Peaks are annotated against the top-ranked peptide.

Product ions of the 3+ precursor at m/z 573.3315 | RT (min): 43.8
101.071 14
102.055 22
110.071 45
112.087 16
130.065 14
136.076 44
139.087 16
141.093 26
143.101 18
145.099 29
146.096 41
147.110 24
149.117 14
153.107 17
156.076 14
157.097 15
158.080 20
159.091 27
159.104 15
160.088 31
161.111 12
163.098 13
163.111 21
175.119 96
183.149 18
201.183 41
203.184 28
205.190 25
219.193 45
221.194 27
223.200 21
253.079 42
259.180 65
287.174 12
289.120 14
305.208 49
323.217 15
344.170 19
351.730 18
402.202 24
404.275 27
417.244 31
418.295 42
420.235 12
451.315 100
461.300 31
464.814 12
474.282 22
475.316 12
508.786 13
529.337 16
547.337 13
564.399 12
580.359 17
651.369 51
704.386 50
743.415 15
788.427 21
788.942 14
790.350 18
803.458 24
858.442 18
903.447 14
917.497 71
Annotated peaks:
ion	m/z
immonium Q	101.071
immonium E	102.055
immonium R-17	112.087
y1	175.119
b3^2	351.730
y3	417.244
b5^2	464.814
b6^2	529.337
b8^2	651.369
y6	790.350
y7	903.447
Candidate sequences: {"[iTRAQ8plex]-RIQLLEEDLER": "probable, 90%"}
Mods: an iTRAQ 8-plex tag on the N-terminus; Calculated monoisotopic mass: 1716.9677 Da; Neutral mass: 1716.973 Da; Stretches of unproven order: R1-Q3, E7-D8, L9-E10

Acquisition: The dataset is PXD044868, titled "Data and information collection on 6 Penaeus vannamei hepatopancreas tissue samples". The biological material was derived from Penaeus vannamei. Sample details: material: hepatopancreas; treatment: white spot syndrome virus infection; time: 12 h post infection. Proteins were digested with trypsin. MS used: Q Exactive HF.